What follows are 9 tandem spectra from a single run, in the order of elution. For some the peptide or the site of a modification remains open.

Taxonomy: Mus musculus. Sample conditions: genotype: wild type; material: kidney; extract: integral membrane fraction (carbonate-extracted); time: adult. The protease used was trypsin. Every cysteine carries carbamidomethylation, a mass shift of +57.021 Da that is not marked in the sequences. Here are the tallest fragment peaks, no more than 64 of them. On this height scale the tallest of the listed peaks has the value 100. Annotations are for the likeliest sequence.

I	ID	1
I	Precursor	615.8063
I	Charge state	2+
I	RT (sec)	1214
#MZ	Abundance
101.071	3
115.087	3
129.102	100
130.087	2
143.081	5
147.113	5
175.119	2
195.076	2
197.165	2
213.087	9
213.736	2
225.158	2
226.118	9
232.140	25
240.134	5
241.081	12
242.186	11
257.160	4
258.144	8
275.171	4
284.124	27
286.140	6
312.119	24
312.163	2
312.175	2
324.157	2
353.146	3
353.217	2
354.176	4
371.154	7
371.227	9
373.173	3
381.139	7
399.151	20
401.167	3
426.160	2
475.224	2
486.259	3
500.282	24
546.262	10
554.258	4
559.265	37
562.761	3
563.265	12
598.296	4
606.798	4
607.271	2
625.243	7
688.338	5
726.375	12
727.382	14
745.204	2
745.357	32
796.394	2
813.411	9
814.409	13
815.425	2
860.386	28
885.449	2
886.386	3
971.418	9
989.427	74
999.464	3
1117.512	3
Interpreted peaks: 101.07 (imm(Q)); 175.12 (y1); 225.16 (b2-NH3); 232.14 (y2); 242.19 (b2); 353.22 (b3-H2O); 371.23 (b3); 373.17 (internal KED); 475.22 (y4); 486.26 (b4); 546.26 (y5); 559.27 (y11²⁺); 606.80 (prec-H2O²⁺); 688.34 (y7); 745.36 (y8); 860.39 (y9); 971.42 (y10-H2O); 989.43 (y10); 999.46 (b10); 1117.51 (y11)
Top hit: IKEDGAAAQDGR
Certainty: 99%
Other candidates: none
Theoretical neutral mass: 1229.6000 Da

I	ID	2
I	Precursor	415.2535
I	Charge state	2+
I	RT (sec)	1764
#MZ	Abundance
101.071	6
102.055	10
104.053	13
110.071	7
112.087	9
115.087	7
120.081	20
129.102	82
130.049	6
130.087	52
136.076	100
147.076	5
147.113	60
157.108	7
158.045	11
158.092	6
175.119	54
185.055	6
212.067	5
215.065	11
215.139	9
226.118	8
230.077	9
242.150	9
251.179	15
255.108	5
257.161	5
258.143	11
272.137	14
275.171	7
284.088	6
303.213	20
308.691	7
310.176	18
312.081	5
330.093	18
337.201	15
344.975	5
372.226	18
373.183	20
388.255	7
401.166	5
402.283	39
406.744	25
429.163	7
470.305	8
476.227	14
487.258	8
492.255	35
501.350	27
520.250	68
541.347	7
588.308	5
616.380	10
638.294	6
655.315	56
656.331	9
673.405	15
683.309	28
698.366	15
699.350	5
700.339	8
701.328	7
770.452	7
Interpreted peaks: 112.09 (imm(R-NH3)); 157.11 (y1-H2O); 158.09 (y1-NH3); 175.12 (y1); 272.14 (y2-NH3); 337.20 (y6²⁺); 406.74 (prec-NH3²⁺); 470.31 (b4); 541.35 (b5); 673.41 (y6)
Top hit: RSILANR
Certainty: 80%
Other candidates: RLVTGQR, 5%
Different peptides fit this precursor.

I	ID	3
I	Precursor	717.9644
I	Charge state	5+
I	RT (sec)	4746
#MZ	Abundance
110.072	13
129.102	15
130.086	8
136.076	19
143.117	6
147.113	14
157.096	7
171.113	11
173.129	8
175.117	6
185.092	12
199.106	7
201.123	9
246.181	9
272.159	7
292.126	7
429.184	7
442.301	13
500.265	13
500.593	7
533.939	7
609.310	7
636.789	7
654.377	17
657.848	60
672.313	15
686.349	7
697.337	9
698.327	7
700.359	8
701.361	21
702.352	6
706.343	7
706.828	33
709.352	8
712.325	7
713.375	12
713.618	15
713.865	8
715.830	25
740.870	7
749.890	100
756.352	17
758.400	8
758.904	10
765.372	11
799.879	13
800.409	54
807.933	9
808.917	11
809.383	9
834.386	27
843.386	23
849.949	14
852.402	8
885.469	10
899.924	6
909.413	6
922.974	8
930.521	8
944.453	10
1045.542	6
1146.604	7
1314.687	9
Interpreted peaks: 110.07 (imm(H)); 129.10 (y1-H2O); 130.09 (y1-NH3); 136.08 (imm(Y)); 143.12 (internal AV-CO); 147.11 (y1); 157.10 (internal PS-CO); 171.11 (internal AV); 173.13 (y3²⁺); 185.09 (internal PS); 199.11 (internal TP); 201.12 (internal SL); 246.18 (y2); 272.16 (internal SLA); 292.13 (b2); 429.18 (b3); 442.30 (y4); 500.27 (y15³⁺); 533.94 (y16³⁺); 609.31 (y12²⁺); 636.79 (b11²⁺); 657.85 (y13²⁺); 672.31 (b12²⁺); 701.36 (y14²⁺); 706.83 (b13-H2O²⁺); 715.83 (b13²⁺); 749.89 (y15²⁺); 756.35 (b14-H2O²⁺); 765.37 (b14²⁺); 799.88 (b15-H2O²⁺); 800.41 (y16²⁺); 843.39 (b16-H2O²⁺); 849.95 (y17²⁺); 852.40 (b16²⁺); 885.47 (y18²⁺); 899.92 (b17-H2O²⁺); 930.52 (y9); 944.45 (b18²⁺); 1045.54 (y10); 1146.60 (y11); 1314.69 (y13)
Top hit: YQHLDKTEEGAASVSSLAVTPSPATDSSDKAPVVK
Certainty: 99%
Other candidates: none
Theoretical neutral mass: 3584.7846 Da

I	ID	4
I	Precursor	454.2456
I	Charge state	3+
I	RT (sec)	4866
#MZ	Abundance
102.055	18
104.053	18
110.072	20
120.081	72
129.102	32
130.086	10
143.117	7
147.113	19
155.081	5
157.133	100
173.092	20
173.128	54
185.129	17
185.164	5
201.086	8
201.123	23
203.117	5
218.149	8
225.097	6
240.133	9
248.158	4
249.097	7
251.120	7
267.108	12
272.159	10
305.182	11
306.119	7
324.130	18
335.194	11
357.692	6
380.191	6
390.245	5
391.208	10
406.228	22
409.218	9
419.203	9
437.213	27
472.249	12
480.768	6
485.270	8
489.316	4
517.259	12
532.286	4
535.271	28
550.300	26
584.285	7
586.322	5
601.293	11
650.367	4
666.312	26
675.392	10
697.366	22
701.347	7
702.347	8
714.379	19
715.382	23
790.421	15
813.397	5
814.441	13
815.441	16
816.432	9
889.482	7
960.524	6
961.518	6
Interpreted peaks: 102.06 (imm(E)); 129.10 (y1-H2O); 130.09 (y1-NH3); 147.11 (y1); 173.09 (a2); 201.09 (b2); 390.25 (y3); 480.77 (y8²⁺); 489.32 (y4); 675.39 (y5); 790.42 (y6); 889.48 (y7); 960.52 (y8)
Top hit: AESLAVDWVSRK
Certainty: 90%
Other candidates: none
Theoretical neutral mass: 1359.7147 Da
Likely also present: EHGLIFMETSAK (3+, m/z 454.89): 218.15 (y2); 267.11 (b2); 305.18 (y3); 324.13 (b3); 406.23 (y4); 437.21 (b4); 535.27 (y5); 550.30 (b5); 666.31 (y6); 697.37 (b6)

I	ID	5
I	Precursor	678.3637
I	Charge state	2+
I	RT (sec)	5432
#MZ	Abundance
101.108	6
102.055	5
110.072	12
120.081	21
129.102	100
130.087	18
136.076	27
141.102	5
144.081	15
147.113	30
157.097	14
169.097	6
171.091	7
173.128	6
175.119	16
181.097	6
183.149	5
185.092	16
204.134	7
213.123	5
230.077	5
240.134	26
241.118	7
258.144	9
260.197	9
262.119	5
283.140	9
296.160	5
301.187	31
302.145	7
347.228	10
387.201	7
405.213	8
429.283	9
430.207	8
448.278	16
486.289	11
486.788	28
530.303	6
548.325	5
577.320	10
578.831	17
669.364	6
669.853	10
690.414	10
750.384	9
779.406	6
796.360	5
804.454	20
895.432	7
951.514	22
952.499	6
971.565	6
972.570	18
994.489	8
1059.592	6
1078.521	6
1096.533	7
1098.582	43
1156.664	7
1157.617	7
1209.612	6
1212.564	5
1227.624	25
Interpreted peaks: 101.11 (a1); 102.06 (imm(E)); 120.08 (imm(F)); 129.10 (y1-H2O); 130.09 (y1-NH3); 147.11 (y1); 240.13 (b2-H2O); 241.12 (b2-NH3); 258.14 (b2); 260.20 (y2); 262.12 (internal FN); 347.23 (y3); 387.20 (b3-H2O); 405.21 (b3); 448.28 (y4); 577.32 (y5); 669.36 (prec-H2O²⁺); 669.85 (prec-NH3²⁺); 779.41 (b6); 804.45 (y7); 951.51 (y8); 1078.52 (b9-H2O); 1096.53 (b9); 1098.58 (y9); 1209.61 (b10); 1227.62 (y10)
Top hit: KEFFNLETSIK
Certainty: 99%
Other candidates: none
Theoretical neutral mass: 1354.7133 Da

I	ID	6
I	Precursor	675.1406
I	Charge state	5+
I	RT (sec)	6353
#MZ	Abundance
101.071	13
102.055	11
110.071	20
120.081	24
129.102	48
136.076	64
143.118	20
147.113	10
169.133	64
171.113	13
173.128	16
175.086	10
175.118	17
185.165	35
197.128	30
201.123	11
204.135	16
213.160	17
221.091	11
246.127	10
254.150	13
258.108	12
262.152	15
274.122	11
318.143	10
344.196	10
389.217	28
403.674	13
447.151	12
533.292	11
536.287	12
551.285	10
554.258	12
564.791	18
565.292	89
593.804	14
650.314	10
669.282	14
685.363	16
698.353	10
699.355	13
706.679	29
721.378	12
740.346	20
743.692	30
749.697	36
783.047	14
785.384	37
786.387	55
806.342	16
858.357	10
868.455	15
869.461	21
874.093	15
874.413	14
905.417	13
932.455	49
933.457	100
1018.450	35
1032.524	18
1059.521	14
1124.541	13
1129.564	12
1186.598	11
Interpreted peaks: 101.07 (imm(Q)); 102.06 (imm(E)); 110.07 (imm(H)); 136.08 (imm(Y)); 175.12 (y1); 185.17 (a2); 213.16 (b2); 262.15 (y2); 403.67 (y6²⁺); 554.26 (y4); 669.28 (y5); 706.68 (y18³⁺); 749.70 (y19³⁺); 806.34 (y6); 905.42 (y7); 1059.52 (y18²⁺)
Top hit: VLQELGLGDTVEGLNAHHIHGYIVHDYESR
Certainty: 90%
Other candidates: none
Theoretical neutral mass: 3370.6695 Da

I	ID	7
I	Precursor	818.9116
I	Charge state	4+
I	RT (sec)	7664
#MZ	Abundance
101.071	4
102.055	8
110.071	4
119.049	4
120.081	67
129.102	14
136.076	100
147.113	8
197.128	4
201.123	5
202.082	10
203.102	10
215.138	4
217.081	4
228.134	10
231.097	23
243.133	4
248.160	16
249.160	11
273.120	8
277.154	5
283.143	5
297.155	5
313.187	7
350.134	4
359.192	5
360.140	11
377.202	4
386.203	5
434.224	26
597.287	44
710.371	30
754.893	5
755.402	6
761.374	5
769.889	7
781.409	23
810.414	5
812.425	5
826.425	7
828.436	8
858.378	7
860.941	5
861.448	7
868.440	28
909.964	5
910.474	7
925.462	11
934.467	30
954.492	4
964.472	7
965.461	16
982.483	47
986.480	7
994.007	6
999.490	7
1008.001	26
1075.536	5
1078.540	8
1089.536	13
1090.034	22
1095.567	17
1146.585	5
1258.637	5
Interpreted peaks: 102.06 (imm(E)); 120.08 (imm(F)); 129.10 (y1-H2O); 136.08 (imm(Y)); 147.11 (y1); 197.13 (internal PV); 201.12 (internal LS); 202.08 (internal NS); 203.10 (a2); 215.14 (internal IE-CO); 217.08 (internal SE); 228.13 (internal NL); 231.10 (b2); 243.13 (internal IE); 248.16 (y2); 249.16 (internal YI-CO); 273.12 (internal NSA); 277.15 (internal YI); 313.19 (internal PSK); 350.13 (internal YGE); 359.19 (y3-H2O); 360.14 (b3); 377.20 (y3); 386.20 (internal INSA); 434.22 (y4); 597.29 (y5); 710.37 (y6); 761.37 (b14-NH3²⁺); 769.89 (b14²⁺); 781.41 (y7); 826.43 (b15²⁺); 858.38 (b8); 860.94 (b16-H2O²⁺); 861.45 (b16-H2O²⁺ iso1); 868.44 (y8); 910.47 (y24³⁺); 925.46 (b17-H2O²⁺); 934.47 (b17²⁺); 964.47 (y9-H2O); 965.46 (y9-NH3); 982.48 (y9); 986.48 (b9); 999.49 (b18-NH3²⁺); 1008.00 (b18²⁺); 1078.54 (y10-NH3); 1089.54 (b19²⁺); 1090.03 (b19²⁺ iso1); 1095.57 (y10); 1258.64 (y11)
Top hit: TEEPSKGEKPVIENLSEFYINSAIYGETK
Certainty: 99%
Other candidates: none
Theoretical neutral mass: 3271.6136 Da

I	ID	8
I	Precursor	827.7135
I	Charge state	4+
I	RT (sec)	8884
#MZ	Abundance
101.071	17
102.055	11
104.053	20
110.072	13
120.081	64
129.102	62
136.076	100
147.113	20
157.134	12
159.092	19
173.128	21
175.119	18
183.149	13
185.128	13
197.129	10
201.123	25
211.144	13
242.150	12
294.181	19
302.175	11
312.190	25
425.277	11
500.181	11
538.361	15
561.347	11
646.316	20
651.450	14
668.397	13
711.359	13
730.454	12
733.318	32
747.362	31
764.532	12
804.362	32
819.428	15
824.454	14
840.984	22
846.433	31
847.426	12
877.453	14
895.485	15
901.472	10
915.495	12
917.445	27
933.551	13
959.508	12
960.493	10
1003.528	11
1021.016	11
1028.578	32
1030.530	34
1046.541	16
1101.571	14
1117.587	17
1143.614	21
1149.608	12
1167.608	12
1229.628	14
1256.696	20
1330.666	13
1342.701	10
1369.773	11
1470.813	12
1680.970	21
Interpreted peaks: 101.07 (imm(Q)); 102.06 (imm(E)); 110.07 (imm(H)); 129.10 (y1-H2O); 136.08 (imm(Y)); 147.11 (y1); 242.15 (internal LAG); 294.18 (internal PLT-H2O); 312.19 (internal PLT); 425.28 (internal LPLT); 538.36 (internal PLTLL); 711.36 (b6); 733.32 (y6); 804.36 (y7); 824.45 (b7); 840.98 (y15²⁺); 895.49 (b8); 917.45 (y8); 1030.53 (y9); 1143.61 (y10); 1167.61 (b11); 1256.70 (y11); 1330.67 (b12); 1369.77 (y12); 1470.81 (y13); 1680.97 (y15)
Top hit: KLPEQDIAQGSYIALPLTLLLLLAGYNHDK
Certainty: 99%
Other candidates: none
Theoretical neutral mass: 3306.8228 Da

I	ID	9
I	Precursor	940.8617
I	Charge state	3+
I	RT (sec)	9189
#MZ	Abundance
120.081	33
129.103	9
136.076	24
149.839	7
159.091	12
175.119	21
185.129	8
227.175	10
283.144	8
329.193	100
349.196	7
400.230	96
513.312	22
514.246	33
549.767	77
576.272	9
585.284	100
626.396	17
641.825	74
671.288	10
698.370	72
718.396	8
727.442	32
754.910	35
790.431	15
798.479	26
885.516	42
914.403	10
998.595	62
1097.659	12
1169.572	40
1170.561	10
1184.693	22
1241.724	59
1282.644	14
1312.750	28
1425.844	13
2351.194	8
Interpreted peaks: 175.12 (y1); 185.13 (internal AL); 227.18 (internal LL); 329.19 (y3); 400.23 (y4); 513.31 (y5); 626.40 (y6); 671.29 (b8-H2O); 727.44 (y7); 798.48 (y8); 885.52 (y9); 914.40 (b11); 998.60 (y10); 1097.66 (y11); 1169.57 (b14); 1184.69 (y12); 1241.72 (y13); 1282.64 (b15); 1312.75 (y14); 1425.84 (y15)
Top hit: EAVGGM[+15.9949]GAGPALAALLLAGSVLSATLLAPGR
Certainty: 98%
Other candidates: none
Theoretical neutral mass: 2819.5579 Da